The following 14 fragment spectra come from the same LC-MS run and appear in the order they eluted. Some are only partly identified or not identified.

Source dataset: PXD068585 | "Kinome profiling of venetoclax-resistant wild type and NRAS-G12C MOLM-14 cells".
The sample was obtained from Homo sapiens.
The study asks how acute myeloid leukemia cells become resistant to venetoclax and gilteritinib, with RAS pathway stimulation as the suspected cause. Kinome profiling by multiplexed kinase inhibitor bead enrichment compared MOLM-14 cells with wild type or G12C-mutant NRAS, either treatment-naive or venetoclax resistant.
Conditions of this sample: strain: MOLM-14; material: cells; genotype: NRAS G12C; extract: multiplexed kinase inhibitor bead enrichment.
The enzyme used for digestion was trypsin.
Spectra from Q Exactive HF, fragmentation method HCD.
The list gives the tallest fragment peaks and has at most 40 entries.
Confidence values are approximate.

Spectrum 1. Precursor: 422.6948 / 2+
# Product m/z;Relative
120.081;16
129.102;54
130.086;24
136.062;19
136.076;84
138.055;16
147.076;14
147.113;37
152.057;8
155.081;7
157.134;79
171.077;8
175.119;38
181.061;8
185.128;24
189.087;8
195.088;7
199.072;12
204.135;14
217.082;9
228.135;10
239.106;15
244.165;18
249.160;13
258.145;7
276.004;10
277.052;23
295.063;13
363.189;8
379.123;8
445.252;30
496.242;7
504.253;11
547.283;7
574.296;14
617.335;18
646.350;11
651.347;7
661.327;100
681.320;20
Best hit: YGQYEGK
Probability correct: 0.98
PTMs: none
Mass error: -1.5 ppm
Backbone bonds with an ion: 4 of 6
From protein: Importin-9 (IPO9, Q96P70)
Termini: one end was not made by the enzyme
Annotation: 129.10 is y1-H2O, 130.09 is y1-NH3, 136.08 is Imm-Y, 147.11 is y1, 204.14 is y2, 496.24 is y4, 681.32 is y6

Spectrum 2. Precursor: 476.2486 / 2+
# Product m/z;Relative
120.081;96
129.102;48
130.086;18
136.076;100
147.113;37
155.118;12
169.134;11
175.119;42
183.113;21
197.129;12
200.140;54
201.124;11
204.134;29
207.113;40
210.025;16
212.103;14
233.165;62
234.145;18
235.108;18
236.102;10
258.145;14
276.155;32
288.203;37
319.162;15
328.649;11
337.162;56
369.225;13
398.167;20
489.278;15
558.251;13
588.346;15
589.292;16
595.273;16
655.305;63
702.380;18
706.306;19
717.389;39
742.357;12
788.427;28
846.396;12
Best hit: YAEVNSLR
Probability correct: 0.99
PTMs: none
Mass error: +0.5 ppm
Backbone bonds with an ion: 6 of 7
From protein: Casein kinase II subunit alpha' (CSNK2A2, P19784)
Termini: one end was not made by the enzyme
Annotation: 136.08 is Imm-Y, 175.12 is y1, 207.11 is a2, 235.11 is b2, 288.20 is y2, 489.28 is y4, 588.35 is y5, 717.39 is y6, 788.43 is y7

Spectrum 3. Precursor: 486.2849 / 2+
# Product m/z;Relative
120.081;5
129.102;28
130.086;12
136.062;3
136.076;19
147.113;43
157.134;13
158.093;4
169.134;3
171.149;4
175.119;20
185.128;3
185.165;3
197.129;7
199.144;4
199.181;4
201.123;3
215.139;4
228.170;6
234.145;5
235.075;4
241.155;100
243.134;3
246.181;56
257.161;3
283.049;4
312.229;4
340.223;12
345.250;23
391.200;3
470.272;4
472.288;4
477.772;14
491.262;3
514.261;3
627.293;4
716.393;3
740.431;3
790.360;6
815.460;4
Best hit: RVEELLGR
Probability correct: 0.90
PTMs: none
Mass error: -0.8 ppm
Backbone bonds with an ion: 5 of 7
From protein: Signal transducer and activator of transcription 5B (STAT5B, P51692)
Annotation: 158.09 is y1-NH3, 175.12 is y1, 477.77 is precursor-NH3++, 514.26 is b4, 716.39 is y6, 740.43 is b6, 815.46 is y7

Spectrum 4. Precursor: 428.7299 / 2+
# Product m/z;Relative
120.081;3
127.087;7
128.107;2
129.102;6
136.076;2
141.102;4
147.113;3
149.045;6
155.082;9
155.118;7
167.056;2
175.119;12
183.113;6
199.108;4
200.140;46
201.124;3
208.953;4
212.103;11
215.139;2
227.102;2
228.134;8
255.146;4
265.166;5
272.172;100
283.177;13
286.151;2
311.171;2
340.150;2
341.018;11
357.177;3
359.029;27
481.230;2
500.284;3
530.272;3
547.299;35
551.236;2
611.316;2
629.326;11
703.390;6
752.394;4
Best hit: NIELDPR
Probability correct: 0.85
PTMs: none
Mass error: +0.3 ppm
Backbone bonds with an ion: 4 of 6
Termini: one end was not made by the enzyme
Annotation: 175.12 is y1, 200.14 is a2, 228.13 is b2, 255.15 is y2-NH3, 272.17 is y2, 340.15 is b3-NH3, 357.18 is b3, 500.28 is y4, 611.32 is y5-H2O, 629.33 is y5

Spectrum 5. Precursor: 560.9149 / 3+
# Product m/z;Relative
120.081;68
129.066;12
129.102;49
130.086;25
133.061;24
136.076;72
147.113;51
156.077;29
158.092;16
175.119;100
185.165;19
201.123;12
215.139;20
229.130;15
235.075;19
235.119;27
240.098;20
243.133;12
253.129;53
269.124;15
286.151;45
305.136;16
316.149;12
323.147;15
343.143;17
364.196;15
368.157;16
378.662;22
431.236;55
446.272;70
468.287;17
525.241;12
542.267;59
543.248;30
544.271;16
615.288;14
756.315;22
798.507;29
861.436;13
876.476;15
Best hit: HHHTDGAYFGTGFPH
Probability correct: 0.85
PTMs: none
Mass error: -0.0 ppm
Backbone bonds with an ion: 5 of 14
From protein: Casein kinase II subunit beta (CSNK2B, P67870)
Termini: one end was not made by the enzyme
Annotation: 120.08 is Imm-F, 136.08 is Imm-Y, 156.08 is y1, 235.12 is y2-H2O, 253.13 is y2, 343.14 is b6++, 378.66 is b7++, 615.29 is y6, 756.32 is b7

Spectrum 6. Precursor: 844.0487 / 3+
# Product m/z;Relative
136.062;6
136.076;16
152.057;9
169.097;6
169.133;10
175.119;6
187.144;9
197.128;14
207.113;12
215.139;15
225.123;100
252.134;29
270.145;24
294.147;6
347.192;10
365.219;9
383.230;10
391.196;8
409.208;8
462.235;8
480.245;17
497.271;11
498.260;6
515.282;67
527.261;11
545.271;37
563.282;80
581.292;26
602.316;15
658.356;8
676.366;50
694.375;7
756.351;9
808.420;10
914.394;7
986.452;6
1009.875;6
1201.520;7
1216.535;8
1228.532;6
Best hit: no confident match

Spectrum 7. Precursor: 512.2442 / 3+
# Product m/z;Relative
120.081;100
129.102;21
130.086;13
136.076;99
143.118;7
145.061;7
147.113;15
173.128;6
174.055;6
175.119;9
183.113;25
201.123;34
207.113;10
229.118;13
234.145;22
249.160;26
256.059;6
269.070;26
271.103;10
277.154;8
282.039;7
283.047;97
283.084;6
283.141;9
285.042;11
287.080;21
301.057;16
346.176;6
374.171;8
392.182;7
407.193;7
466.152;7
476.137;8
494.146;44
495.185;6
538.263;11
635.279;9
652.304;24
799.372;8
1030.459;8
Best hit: EVYLSGSFNNW[+3.9949]SK
Probability correct: 0.90
PTMs: oxidation to kynurenine on W11
Mass error: +0.5 ppm
Backbone bonds with an ion: 8 of 12
From protein: 5'-AMP-activated protein kinase subunit beta-1 (PRKAB1, Q9Y478)
Annotation: 120.08 is Imm-F, 129.10 is y1-H2O, 130.09 is y1-NH3, 136.08 is Imm-Y, 145.06 is int(SG), 147.11 is y1, 201.12 is a2, 229.12 is b2, 234.15 is y2, 249.16 is int(YL-CO), 277.15 is int(YL), 374.17 is b3-H2O, 392.18 is b3, 407.19 is y3-NH3, 538.26 is y4, 635.28 is y5-NH3, 652.30 is y5, 799.37 is y6, 1030.46 is y9

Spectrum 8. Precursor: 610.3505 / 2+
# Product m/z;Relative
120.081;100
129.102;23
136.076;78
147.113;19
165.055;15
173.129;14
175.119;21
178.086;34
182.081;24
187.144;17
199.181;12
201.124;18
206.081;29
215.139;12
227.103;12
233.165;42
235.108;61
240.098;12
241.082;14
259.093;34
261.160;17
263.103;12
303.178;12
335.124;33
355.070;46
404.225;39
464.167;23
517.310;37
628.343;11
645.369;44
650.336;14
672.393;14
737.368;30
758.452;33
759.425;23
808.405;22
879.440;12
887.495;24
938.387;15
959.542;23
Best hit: FLTVSPESVLK
Probability correct: 0.85
PTMs: none
Mass error: +0.4 ppm
Backbone bonds with an ion: 4 of 10
From protein: Adenosine kinase (ADK, P55263)
Termini: one end was not made by the enzyme
Annotation: 120.08 is Imm-F, 129.10 is y1-H2O, 147.11 is y1, 233.17 is a2, 261.16 is b2, 672.39 is y6, 759.43 is y7, 959.54 is y9

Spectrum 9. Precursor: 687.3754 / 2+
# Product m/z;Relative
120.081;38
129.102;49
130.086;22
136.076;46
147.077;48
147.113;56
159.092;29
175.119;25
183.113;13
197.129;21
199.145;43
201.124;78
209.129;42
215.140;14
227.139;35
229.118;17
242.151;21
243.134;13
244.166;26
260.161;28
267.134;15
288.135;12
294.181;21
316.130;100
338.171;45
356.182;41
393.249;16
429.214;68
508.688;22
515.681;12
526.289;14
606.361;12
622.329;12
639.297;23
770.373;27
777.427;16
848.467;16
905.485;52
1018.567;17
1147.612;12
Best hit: [+26.0157]-ISELGAGNGGVVFK
Probability correct: 0.90
PTMs: an acetaldehyde adduct on the N-terminus
Mass error: +0.9 ppm
Backbone bonds with an ion: 9 of 13
From protein: Dual specificity mitogen-activated protein kinase kinase 1 (MAP2K1, Q02750)
Annotation: 120.08 is Imm-F, 129.10 is y1-H2O, 130.09 is y1-NH3, 147.11 is y1, 199.15 is a2, 209.13 is b2-H2O, 215.14 is int(EL-CO), 227.14 is b2, 242.15 is int(LGA), 243.13 is int(EL), 294.18 is y2, 338.17 is b3-H2O, 356.18 is b3, 393.25 is y3, 526.29 is b5, 606.36 is y6, 777.43 is y8, 848.47 is y9, 905.49 is y10, 1018.57 is y11, 1147.61 is y12

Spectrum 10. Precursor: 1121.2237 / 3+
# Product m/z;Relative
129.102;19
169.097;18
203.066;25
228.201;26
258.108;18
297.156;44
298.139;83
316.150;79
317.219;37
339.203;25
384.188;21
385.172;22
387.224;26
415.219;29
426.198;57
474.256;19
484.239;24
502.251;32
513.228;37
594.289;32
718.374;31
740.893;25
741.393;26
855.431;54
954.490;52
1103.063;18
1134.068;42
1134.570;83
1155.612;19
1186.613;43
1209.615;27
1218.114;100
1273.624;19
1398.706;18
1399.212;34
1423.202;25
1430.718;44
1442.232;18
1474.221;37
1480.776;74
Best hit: N[+0.9840]SLVSPAQEPAPLQTAM[+15.9949]EPQTTVVHNATDGIK
Probability correct: 0.85
PTMs: deamidation on N1 and oxidation on M17
Mass error: -0.4 ppm
Backbone bonds with an ion: 10 of 31
From protein: Calcium/calmodulin-dependent protein kinase type II subunit gamma (CAMK2G, Q13555)
Annotation: 129.10 is y1-H2O, 169.10 is int(PA), 203.07 is b2, 258.11 is int(QE), 297.16 is int(PAQ), 298.14 is b3-H2O, 316.15 is b3, 317.22 is y3, 339.20 is int(PLQ), 384.19 is int(SPAQ), 387.22 is a4, 415.22 is b4, 426.20 is int(PAQE), 474.26 is a5, 484.24 is b5-H2O, 502.25 is b5, 594.29 is int(PAQEPA), 718.37 is y7, 740.89 is y14++, 741.39 is y14++ isotope, 855.43 is y8, 1134.07 is y21++, 1134.57 is y21++ isotope, 1218.11 is y23++, 1273.62 is y24-H2O++, 1398.71 is y27-CH4SO++, 1399.21 is y27-CH4SO++ isotope, 1430.72 is y27++, 1442.23 is y28-CH4SO++, 1474.22 is y28++, 1480.78 is y14

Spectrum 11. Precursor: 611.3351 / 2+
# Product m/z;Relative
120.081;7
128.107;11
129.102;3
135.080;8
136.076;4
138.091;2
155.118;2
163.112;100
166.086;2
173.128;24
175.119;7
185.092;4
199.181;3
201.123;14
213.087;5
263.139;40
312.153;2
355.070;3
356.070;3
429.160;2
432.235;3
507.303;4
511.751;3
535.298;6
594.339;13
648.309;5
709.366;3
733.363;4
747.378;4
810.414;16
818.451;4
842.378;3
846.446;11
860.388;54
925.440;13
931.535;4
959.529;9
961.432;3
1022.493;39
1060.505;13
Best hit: LIGNHPDVLPF
Probability correct: 0.98
PTMs: none
Mass error: +0.2 ppm
Backbone bonds with an ion: 5 of 10
From protein: Midasin (MDN1, Q9NU22)
Termini: one end was not made by the enzyme
Annotation: 120.08 is Imm-F, 166.09 is y1, 199.18 is a2, 263.14 is y2, 507.30 is a5, 535.30 is b5, 747.38 is b7, 818.45 is a8, 846.45 is b8, 931.54 is a9, 959.53 is b9

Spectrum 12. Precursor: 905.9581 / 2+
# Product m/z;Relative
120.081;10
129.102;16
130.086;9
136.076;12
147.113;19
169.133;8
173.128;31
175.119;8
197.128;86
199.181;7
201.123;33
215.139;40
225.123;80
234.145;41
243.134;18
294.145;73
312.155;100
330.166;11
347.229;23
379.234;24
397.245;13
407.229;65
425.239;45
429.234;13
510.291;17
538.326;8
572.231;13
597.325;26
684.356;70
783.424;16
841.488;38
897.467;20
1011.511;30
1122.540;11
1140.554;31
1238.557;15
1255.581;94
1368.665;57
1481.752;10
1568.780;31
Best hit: [+42.0106]-TVSLLDENNVSSYLSK
Probability correct: 0.75
Annotation: 129.10 is y1-H2O, 130.09 is y1-NH3, 136.08 is Imm-Y, 147.11 is y1, 173.13 is int(SL-CO), 201.12 is int(SL), 215.14 is a2, 225.12 is b2-H2O, 234.15 is y2, 243.13 is b2, 312.16 is b3-H2O, 330.17 is b3, 347.23 is y3, 425.24 is b4-H2O, 429.23 is int(SLLD), 510.29 is y4, 538.33 is b5-H2O, 597.33 is y5, 684.36 is y6, 783.42 is y7, 897.47 is y8, 1011.51 is y9, 1122.54 is y10-H2O, 1140.55 is y10, 1238.56 is y11-NH3, 1255.58 is y11, 1368.67 is y12, 1481.75 is y13, 1568.78 is y14

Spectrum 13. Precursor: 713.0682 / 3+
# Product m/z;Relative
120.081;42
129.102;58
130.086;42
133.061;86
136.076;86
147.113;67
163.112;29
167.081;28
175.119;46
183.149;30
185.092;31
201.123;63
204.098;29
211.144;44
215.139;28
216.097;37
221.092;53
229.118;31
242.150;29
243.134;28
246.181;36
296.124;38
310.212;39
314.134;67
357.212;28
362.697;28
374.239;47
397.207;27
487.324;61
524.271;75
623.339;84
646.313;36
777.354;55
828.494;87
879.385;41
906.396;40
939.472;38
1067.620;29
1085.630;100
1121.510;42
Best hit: PSEPIVTSQLGTVNNIIQVK
Probability correct: 0.99
PTMs: none
Mass error: +1.7 ppm
Backbone bonds with an ion: 11 of 19
From protein: 5'-AMP-activated protein kinase subunit beta-1 (PRKAB1, Q9Y478)
Termini: one end was not made by the enzyme
Annotation: 129.10 is y1-H2O, 130.09 is y1-NH3, 147.11 is y1, 167.08 is b2-H2O, 183.15 is int(PI-CO), 185.09 is b2, 201.12 is int(VT), 211.14 is int(PI), 216.10 is int(SQ), 242.15 is int(QL), 246.18 is y2, 296.12 is b3-H2O, 310.21 is int(PIV), 314.13 is b3, 357.21 is y3-NH3, 374.24 is y3, 487.32 is y4, 524.27 is b5, 623.34 is b6, 828.49 is y7, 939.47 is b9, 1067.62 is y10-H2O, 1085.63 is y10

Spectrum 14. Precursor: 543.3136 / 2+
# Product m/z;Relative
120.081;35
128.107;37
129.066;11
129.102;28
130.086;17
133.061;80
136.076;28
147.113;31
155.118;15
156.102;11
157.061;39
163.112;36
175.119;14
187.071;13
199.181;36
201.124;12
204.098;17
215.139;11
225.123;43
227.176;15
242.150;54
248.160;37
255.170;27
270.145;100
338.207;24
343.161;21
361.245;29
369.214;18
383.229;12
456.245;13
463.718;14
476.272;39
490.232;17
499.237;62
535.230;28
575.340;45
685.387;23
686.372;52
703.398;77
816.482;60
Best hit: [+42.0106]-NLLQVDLTK
Probability correct: 0.90
PTMs: acetylation on the N-terminus
Mass error: -0.2 ppm
Backbone bonds with an ion: 8 of 8
Annotation: 129.07 is a1, 129.10 is y1-H2O, 130.09 is y1-NH3, 147.11 is y1, 157.06 is b1, 199.18 is int(LL-CO), 215.14 is int(LT), 227.18 is int(LL), 242.15 is a2, 248.16 is y2, 270.15 is b2, 343.16 is int(QVD), 361.25 is y3, 383.23 is b3, 456.25 is int(LQVD), 476.27 is y4, 575.34 is y5, 685.39 is y6-H2O, 686.37 is y6-NH3, 703.40 is y6, 816.48 is y7